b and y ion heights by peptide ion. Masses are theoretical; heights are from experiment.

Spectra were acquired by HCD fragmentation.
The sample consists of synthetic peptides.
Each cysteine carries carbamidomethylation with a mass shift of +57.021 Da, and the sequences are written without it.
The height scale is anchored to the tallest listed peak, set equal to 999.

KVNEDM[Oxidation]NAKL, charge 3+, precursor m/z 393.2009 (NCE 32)
132.102 646 y1
228.171 128 b2
260.197 860 y2
331.234 519 y3
342.214 236 b3
445.277 390 y4
471.256 300 b4
586.283 999 b5

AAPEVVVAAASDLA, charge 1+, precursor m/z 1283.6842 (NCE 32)
240.134 54 b3
369.177 214 b4
468.245 670 b5
567.314 999 b6
666.382 582 b7
737.419 452 b8
808.456 283 b9
879.493 58 b10

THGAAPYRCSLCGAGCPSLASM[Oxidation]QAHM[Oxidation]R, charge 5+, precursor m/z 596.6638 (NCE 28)
175.119 35 y1
239.114 158 b2
296.135 26 b3
322.154 34 y2
367.172 44 b4
403.176 8 y6++
405.529 11 b11+++
420.866 319 y11+++
427.717 11 b8++
438.210 87 b5
446.692 39 y7++
458.873 14 b12+++
459.213 54 y3
474.209 31 y12+++
477.880 34 b13+++
482.210 108 y8++
501.559 47 b14+++
520.566 79 b15+++
530.250 35 y4
538.752 126 y9++
551.248 142 b10++
582.268 127 y10++
589.246 11 y16+++
607.790 177 b11++
630.795 999 y11++
658.309 37 y5
687.806 118 b12++
710.810 43 y12++
716.316 426 b13++
739.321 93 y13++
751.835 247 b14++
774.839 17 y14++
780.346 267 b15++
803.350 34 y15++
854.427 14 b8
860.361 69 b16++
883.365 20 y16++
892.376 38 y7
963.414 33 y8
1214.573 13 b11

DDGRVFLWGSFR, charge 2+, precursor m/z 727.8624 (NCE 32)
175.119 81 y1
231.061 15 b2
288.083 4 b3
322.187 10 y2
409.219 6 y3
444.184 31 b4
466.241 39 y4
495.246 4 b8++
543.252 7 b5
584.325 7 y9++
612.835 999 y10++
652.320 69 y5
670.349 316 y11++
690.321 17 b6
765.404 46 y6
803.405 30 b7
912.473 74 y7
989.484 25 b8
1011.541 65 y8
1046.505 17 b9
1133.537 22 b10
1280.606 10 b11

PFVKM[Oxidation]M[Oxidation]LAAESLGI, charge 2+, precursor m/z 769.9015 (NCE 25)
132.102 30 y1
189.123 185 y2
245.128 180 b2
302.207 158 y3
344.197 128 b3
389.239 158 y4
440.227 28 b7++
472.292 33 b4
475.746 80 b8++
511.264 120 b9++
518.282 96 y5
575.785 395 b10++
589.319 96 y6
619.301 999 b11++
660.356 64 y7
675.843 482 b12++
704.354 370 b13++
721.375 15 y13++
766.363 58 b6
773.440 21 y8
879.447 138 b7
950.484 184 b8
1021.521 141 b9
1067.511 11 y10
1150.563 193 b10
1195.606 46 y11
1237.596 115 b11
1294.675 46 y12
1350.680 18 b12
1407.701 16 b13
1441.743 9 y13